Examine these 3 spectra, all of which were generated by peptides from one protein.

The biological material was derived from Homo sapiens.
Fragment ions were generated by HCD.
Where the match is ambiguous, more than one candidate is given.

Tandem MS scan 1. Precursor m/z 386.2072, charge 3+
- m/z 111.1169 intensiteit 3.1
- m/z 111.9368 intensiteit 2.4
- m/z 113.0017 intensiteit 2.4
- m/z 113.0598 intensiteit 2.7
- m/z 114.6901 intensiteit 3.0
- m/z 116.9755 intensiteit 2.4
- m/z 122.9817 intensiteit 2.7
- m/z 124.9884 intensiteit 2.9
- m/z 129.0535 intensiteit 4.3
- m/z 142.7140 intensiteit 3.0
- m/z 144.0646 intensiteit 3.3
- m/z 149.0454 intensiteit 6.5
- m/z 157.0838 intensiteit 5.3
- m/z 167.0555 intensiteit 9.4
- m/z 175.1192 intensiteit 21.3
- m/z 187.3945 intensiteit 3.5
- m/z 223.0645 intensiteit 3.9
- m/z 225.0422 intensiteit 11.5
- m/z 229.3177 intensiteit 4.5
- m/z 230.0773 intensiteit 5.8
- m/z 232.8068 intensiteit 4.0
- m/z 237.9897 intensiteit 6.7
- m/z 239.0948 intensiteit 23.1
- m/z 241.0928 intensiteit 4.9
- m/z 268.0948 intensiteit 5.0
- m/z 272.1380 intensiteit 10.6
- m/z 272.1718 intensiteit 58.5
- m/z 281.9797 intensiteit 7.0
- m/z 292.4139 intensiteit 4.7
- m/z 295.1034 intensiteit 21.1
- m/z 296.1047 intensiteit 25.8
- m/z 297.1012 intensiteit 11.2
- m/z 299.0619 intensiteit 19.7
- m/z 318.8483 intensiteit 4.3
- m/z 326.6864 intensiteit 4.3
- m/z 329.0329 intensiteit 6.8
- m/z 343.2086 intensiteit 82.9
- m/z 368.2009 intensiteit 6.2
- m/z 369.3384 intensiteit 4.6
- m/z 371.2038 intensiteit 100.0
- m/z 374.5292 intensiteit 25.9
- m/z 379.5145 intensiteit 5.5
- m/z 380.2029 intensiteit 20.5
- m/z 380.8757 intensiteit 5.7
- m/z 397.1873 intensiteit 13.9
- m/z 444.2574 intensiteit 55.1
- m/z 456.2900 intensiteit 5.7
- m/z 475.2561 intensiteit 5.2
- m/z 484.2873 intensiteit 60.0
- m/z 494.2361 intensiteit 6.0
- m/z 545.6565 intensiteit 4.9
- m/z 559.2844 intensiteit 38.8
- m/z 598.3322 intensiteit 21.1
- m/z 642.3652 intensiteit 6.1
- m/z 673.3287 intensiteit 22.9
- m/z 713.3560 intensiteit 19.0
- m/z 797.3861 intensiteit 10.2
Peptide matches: {"RDVLNDTAPR": "very high, 99%"}
Peaks accounted for:
- m/z 111.1169 intensiteit 3.1 "unassigned"
- m/z 111.9368 intensiteit 2.4 "unassigned"
- m/z 113.0017 intensiteit 2.4 "unassigned"
- m/z 113.0598 intensiteit 2.7 "unassigned"
- m/z 114.6901 intensiteit 3.0 "unassigned"
- m/z 116.9755 intensiteit 2.4 "unassigned"
- m/z 122.9817 intensiteit 2.7 "unassigned"
- m/z 124.9884 intensiteit 2.9 "unassigned"
- m/z 129.0535 intensiteit 4.3 "unassigned"
- m/z 142.7140 intensiteit 3.0 "unassigned"
- m/z 144.0646 intensiteit 3.3 "unassigned"
- m/z 149.0454 intensiteit 6.5 "unassigned"
- m/z 157.0838 intensiteit 5.3 "unassigned"
- m/z 167.0555 intensiteit 9.4 "unassigned"
- m/z 175.1192 intensiteit 21.3 "y1+"
- m/z 187.3945 intensiteit 3.5 "unassigned"
- m/z 223.0645 intensiteit 3.9 "unassigned"
- m/z 225.0422 intensiteit 11.5 "unassigned"
- m/z 229.3177 intensiteit 4.5 "unassigned"
- m/z 230.0773 intensiteit 5.8 "int ND"
- m/z 232.8068 intensiteit 4.0 "unassigned"
- m/z 237.9897 intensiteit 6.7 "unassigned"
- m/z 239.0948 intensiteit 23.1 "unassigned"
- m/z 241.0928 intensiteit 4.9 "unassigned"
- m/z 268.0948 intensiteit 5.0 "unassigned"
- m/z 272.1380 intensiteit 10.6 "b2+"
- m/z 272.1718 intensiteit 58.5 "y2+"
- m/z 281.9797 intensiteit 7.0 "unassigned"
- m/z 292.4139 intensiteit 4.7 "unassigned"
- m/z 295.1034 intensiteit 21.1 "unassigned"
- m/z 296.1047 intensiteit 25.8 "unassigned"
- m/z 297.1012 intensiteit 11.2 "unassigned"
- m/z 299.0619 intensiteit 19.7 "unassigned"
- m/z 318.8483 intensiteit 4.3 "unassigned"
- m/z 326.6864 intensiteit 4.3 "unassigned"
- m/z 329.0329 intensiteit 6.8 "unassigned"
- m/z 343.2086 intensiteit 82.9 "y3+"
- m/z 368.2009 intensiteit 6.2 "unassigned"
- m/z 369.3384 intensiteit 4.6 "unassigned"
- m/z 371.2038 intensiteit 100.0 "b3+"
- m/z 374.5292 intensiteit 25.9 "unassigned"
- m/z 379.5145 intensiteit 5.5 "unassigned"
- m/z 380.2029 intensiteit 20.5 "parent-H2O+++"
- m/z 380.8757 intensiteit 5.7 "unassigned"
- m/z 397.1873 intensiteit 13.9 "unassigned"
- m/z 444.2574 intensiteit 55.1 "y4+"
- m/z 456.2900 intensiteit 5.7 "a4+"
- m/z 475.2561 intensiteit 5.2 "unassigned"
- m/z 484.2873 intensiteit 60.0 "b4+"
- m/z 494.2361 intensiteit 6.0 "unassigned"
- m/z 545.6565 intensiteit 4.9 "unassigned"
- m/z 559.2844 intensiteit 38.8 "y5+"
- m/z 598.3322 intensiteit 21.1 "b5+"
- m/z 642.3652 intensiteit 6.1 "unassigned"
- m/z 673.3287 intensiteit 22.9 "y6+"
- m/z 713.3560 intensiteit 19.0 "b6+"
- m/z 797.3861 intensiteit 10.2 "b7-NH3+"

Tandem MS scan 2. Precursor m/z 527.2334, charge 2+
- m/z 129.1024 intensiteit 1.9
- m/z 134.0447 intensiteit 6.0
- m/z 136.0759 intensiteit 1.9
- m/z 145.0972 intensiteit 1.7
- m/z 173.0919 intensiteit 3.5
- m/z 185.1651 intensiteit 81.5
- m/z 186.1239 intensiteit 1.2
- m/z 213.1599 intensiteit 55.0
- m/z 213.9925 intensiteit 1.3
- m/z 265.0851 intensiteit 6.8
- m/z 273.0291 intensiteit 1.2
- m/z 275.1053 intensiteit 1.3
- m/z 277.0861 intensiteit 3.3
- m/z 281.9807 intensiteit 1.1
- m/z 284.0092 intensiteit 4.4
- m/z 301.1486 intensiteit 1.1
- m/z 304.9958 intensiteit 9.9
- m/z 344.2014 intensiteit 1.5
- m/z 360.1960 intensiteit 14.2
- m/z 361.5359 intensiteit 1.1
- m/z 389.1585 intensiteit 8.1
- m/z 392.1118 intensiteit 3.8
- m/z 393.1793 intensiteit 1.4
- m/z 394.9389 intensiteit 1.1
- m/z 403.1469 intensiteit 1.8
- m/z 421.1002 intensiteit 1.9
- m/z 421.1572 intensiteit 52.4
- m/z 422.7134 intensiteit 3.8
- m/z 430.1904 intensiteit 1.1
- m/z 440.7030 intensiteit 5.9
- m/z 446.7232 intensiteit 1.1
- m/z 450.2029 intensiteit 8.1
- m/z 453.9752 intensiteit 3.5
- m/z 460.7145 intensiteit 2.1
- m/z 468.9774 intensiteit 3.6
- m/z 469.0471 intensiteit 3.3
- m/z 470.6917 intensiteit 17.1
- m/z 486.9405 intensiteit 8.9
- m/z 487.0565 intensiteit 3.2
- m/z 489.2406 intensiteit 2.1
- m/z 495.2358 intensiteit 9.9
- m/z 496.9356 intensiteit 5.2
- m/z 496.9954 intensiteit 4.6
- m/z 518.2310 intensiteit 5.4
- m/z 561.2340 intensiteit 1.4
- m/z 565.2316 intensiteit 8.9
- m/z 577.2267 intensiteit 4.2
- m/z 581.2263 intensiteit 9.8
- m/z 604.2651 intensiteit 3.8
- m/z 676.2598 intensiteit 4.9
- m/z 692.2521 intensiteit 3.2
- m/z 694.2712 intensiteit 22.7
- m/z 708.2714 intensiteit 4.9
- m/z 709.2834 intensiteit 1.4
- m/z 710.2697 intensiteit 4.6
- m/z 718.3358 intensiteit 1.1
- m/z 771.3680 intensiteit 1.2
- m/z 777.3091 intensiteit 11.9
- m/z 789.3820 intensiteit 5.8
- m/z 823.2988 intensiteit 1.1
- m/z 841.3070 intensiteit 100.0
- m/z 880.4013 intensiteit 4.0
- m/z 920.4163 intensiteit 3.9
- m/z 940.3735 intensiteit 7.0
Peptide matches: {"LVM(+15.99)EDGKMD": "very high, 99%"}
Peaks accounted for:
- m/z 129.1024 intensiteit 1.9 "unassigned"
- m/z 134.0447 intensiteit 6.0 "y1+"
- m/z 136.0759 intensiteit 1.9 "unassigned"
- m/z 145.0972 intensiteit 1.7 "unassigned"
- m/z 173.0919 intensiteit 3.5 "unassigned"
- m/z 185.1651 intensiteit 81.5 "a2+"
- m/z 186.1239 intensiteit 1.2 "int GK"
- m/z 213.1599 intensiteit 55.0 "b2+"
- m/z 213.9925 intensiteit 1.3 "unassigned"
- m/z 265.0851 intensiteit 6.8 "y2+"
- m/z 273.0291 intensiteit 1.2 "unassigned"
- m/z 275.1053 intensiteit 1.3 "unassigned"
- m/z 277.0861 intensiteit 3.3 "int M(+15.99)E"
- m/z 281.9807 intensiteit 1.1 "unassigned"
- m/z 284.0092 intensiteit 4.4 "unassigned"
- m/z 301.1486 intensiteit 1.1 "int DGK"
- m/z 304.9958 intensiteit 9.9 "unassigned"
- m/z 344.2014 intensiteit 1.5 "unassigned"
- m/z 360.1960 intensiteit 14.2 "b3+"
- m/z 361.5359 intensiteit 1.1 "unassigned"
- m/z 389.1585 intensiteit 8.1 "y7-CH4SO++"
- m/z 392.1118 intensiteit 3.8 "int M(+15.99)ED"
- m/z 393.1793 intensiteit 1.4 "y3+"
- m/z 394.9389 intensiteit 1.1 "unassigned"
- m/z 403.1469 intensiteit 1.8 "unassigned"
- m/z 421.1002 intensiteit 1.9 "unassigned"
- m/z 421.1572 intensiteit 52.4 "y7++"
- m/z 422.7134 intensiteit 3.8 "unassigned"
- m/z 430.1904 intensiteit 1.1 "int EDGK"
- m/z 440.7030 intensiteit 5.9 "unassigned"
- m/z 446.7232 intensiteit 1.1 "unassigned"
- m/z 450.2029 intensiteit 8.1 "y4+"
- m/z 453.9752 intensiteit 3.5 "unassigned"
- m/z 460.7145 intensiteit 2.1 "b8++"
- m/z 468.9774 intensiteit 3.6 "unassigned"
- m/z 469.0471 intensiteit 3.3 "unassigned"
- m/z 470.6917 intensiteit 17.1 "y8++"
- m/z 486.9405 intensiteit 8.9 "unassigned"
- m/z 487.0565 intensiteit 3.2 "unassigned"
- m/z 489.2406 intensiteit 2.1 "b4+"
- m/z 495.2358 intensiteit 9.9 "parent-CH4SO++"
- m/z 496.9356 intensiteit 5.2 "unassigned"
- m/z 496.9954 intensiteit 4.6 "unassigned"
- m/z 518.2310 intensiteit 5.4 "parent-H2O++"
- m/z 561.2340 intensiteit 1.4 "unassigned"
- m/z 565.2316 intensiteit 8.9 "y5+"
- m/z 577.2267 intensiteit 4.2 "unassigned"
- m/z 581.2263 intensiteit 9.8 "unassigned"
- m/z 604.2651 intensiteit 3.8 "b5+"
- m/z 676.2598 intensiteit 4.9 "y6-H2O+"
- m/z 692.2521 intensiteit 3.2 "unassigned"
- m/z 694.2712 intensiteit 22.7 "y6+"
- m/z 708.2714 intensiteit 4.9 "unassigned"
- m/z 709.2834 intensiteit 1.4 "unassigned"
- m/z 710.2697 intensiteit 4.6 "unassigned"
- m/z 718.3358 intensiteit 1.1 "unassigned"
- m/z 771.3680 intensiteit 1.2 "b7-H2O+"
- m/z 777.3091 intensiteit 11.9 "y7-CH4SO+"
- m/z 789.3820 intensiteit 5.8 "b7+"
- m/z 823.2988 intensiteit 1.1 "y7-H2O+"
- m/z 841.3070 intensiteit 100.0 "y7+"
- m/z 880.4013 intensiteit 4.0 "unassigned"
- m/z 920.4163 intensiteit 3.9 "b8+"
- m/z 940.3735 intensiteit 7.0 "y8+"

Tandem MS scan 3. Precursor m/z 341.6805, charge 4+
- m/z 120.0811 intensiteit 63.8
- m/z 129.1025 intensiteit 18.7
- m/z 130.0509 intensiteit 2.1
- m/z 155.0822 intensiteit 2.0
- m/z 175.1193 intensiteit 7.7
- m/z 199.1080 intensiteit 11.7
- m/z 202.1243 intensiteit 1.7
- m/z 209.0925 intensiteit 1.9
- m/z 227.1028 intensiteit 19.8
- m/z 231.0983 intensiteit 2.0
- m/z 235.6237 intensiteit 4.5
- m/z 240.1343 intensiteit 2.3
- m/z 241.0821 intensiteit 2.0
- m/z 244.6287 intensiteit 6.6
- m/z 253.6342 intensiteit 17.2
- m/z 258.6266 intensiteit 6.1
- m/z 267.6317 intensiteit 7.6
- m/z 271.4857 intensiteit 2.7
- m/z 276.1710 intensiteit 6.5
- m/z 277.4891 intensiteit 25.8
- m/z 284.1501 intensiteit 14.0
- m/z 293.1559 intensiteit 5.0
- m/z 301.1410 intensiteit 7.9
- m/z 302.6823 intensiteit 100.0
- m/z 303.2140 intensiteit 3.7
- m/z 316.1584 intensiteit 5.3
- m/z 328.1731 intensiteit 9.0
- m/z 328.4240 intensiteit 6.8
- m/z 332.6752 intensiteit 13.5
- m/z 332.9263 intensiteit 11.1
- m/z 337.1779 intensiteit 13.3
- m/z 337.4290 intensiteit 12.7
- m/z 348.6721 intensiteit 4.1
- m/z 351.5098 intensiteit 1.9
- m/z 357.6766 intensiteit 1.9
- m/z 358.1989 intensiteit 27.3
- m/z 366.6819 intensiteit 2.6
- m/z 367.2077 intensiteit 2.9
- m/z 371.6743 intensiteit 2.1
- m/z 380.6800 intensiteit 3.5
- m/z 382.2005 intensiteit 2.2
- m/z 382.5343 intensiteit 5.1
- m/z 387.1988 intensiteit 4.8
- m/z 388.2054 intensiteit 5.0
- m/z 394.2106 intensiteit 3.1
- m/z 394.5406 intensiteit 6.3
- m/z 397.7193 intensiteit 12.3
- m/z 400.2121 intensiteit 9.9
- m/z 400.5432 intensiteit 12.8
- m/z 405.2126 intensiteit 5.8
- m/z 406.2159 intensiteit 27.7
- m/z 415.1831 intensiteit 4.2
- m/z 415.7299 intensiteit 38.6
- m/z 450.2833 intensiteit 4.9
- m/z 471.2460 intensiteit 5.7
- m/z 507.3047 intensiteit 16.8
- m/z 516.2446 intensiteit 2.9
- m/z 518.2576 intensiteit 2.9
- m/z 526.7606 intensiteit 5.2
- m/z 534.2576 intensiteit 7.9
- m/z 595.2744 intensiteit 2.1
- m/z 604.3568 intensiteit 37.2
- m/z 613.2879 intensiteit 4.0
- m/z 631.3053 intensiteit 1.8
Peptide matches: {"FKEEPEPGFKR": "very high, 99%"}
Peaks accounted for:
- m/z 120.0811 intensiteit 63.8 "Imm-F"
- m/z 129.1025 intensiteit 18.7 "unassigned"
- m/z 130.0509 intensiteit 2.1 "unassigned"
- m/z 155.0822 intensiteit 2.0 "int PG"
- m/z 175.1193 intensiteit 7.7 "y1+"
- m/z 199.1080 intensiteit 11.7 "int EP-CO"
- m/z 202.1243 intensiteit 1.7 "y5+++"
- m/z 209.0925 intensiteit 1.9 "int EP-H2O"
- m/z 227.1028 intensiteit 19.8 "int EP"
- m/z 231.0983 intensiteit 2.0 "unassigned"
- m/z 235.6237 intensiteit 4.5 "unassigned"
- m/z 240.1343 intensiteit 2.3 "unassigned"
- m/z 241.0821 intensiteit 2.0 "unassigned"
- m/z 244.6287 intensiteit 6.6 "unassigned"
- m/z 253.6342 intensiteit 17.2 "unassigned"
- m/z 258.6266 intensiteit 6.1 "b4-H2O++"
- m/z 267.6317 intensiteit 7.6 "b4++"
- m/z 271.4857 intensiteit 2.7 "unassigned"
- m/z 276.1710 intensiteit 6.5 "b2+"
- m/z 277.4891 intensiteit 25.8 "y7+++"
- m/z 284.1501 intensiteit 14.0 "unassigned"
- m/z 293.1559 intensiteit 5.0 "unassigned"
- m/z 301.1410 intensiteit 7.9 "unassigned"
- m/z 302.6823 intensiteit 100.0 "y5++"
- m/z 303.2140 intensiteit 3.7 "y2+"
- m/z 316.1584 intensiteit 5.3 "b5++"
- m/z 328.1731 intensiteit 9.0 "unassigned"
- m/z 328.4240 intensiteit 6.8 "unassigned"
- m/z 332.6752 intensiteit 13.5 "unassigned"
- m/z 332.9263 intensiteit 11.1 "unassigned"
- m/z 337.1779 intensiteit 13.3 "parent-H2O++++"
- m/z 337.4290 intensiteit 12.7 "parent-H2O++++ 13C"
- m/z 348.6721 intensiteit 4.1 "unassigned"
- m/z 351.5098 intensiteit 1.9 "unassigned"
- m/z 357.6766 intensiteit 1.9 "unassigned"
- m/z 358.1989 intensiteit 27.3 "y6-H2O++"
- m/z 366.6819 intensiteit 2.6 "unassigned"
- m/z 367.2077 intensiteit 2.9 "y6++"
- m/z 371.6743 intensiteit 2.1 "b6-H2O++"
- m/z 380.6800 intensiteit 3.5 "b6++"
- m/z 382.2005 intensiteit 2.2 "unassigned"
- m/z 382.5343 intensiteit 5.1 "unassigned"
- m/z 387.1988 intensiteit 4.8 "b3-H2O+"
- m/z 388.2054 intensiteit 5.0 "unassigned"
- m/z 394.2106 intensiteit 3.1 "unassigned"
- m/z 394.5406 intensiteit 6.3 "unassigned"
- m/z 397.7193 intensiteit 12.3 "unassigned"
- m/z 400.2121 intensiteit 9.9 "unassigned"
- m/z 400.5432 intensiteit 12.8 "unassigned"
- m/z 405.2126 intensiteit 5.8 "b3+"
- m/z 406.2159 intensiteit 27.7 "y10+++"
- m/z 415.1831 intensiteit 4.2 "unassigned"
- m/z 415.7299 intensiteit 38.6 "y7++"
- m/z 450.2833 intensiteit 4.9 "y3+"
- m/z 471.2460 intensiteit 5.7 "y8-H2O++"
- m/z 507.3047 intensiteit 16.8 "y4+"
- m/z 516.2446 intensiteit 2.9 "b4-H2O+"
- m/z 518.2576 intensiteit 2.9 "unassigned"
- m/z 526.7606 intensiteit 5.2 "unassigned"
- m/z 534.2576 intensiteit 7.9 "b4+"
- m/z 595.2744 intensiteit 2.1 "unassigned"
- m/z 604.3568 intensiteit 37.2 "y5+"
- m/z 613.2879 intensiteit 4.0 "unassigned"
- m/z 631.3053 intensiteit 1.8 "b5+"

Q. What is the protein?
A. Glutamine--tRNA ligase (QARS1, P47897).

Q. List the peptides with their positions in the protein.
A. LVMEDGKMD (406-414), RDVLNDTAPR (558-567), FKEEPEPGFKR (619-629).

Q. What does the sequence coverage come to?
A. Coverage 4% (30/775 residues).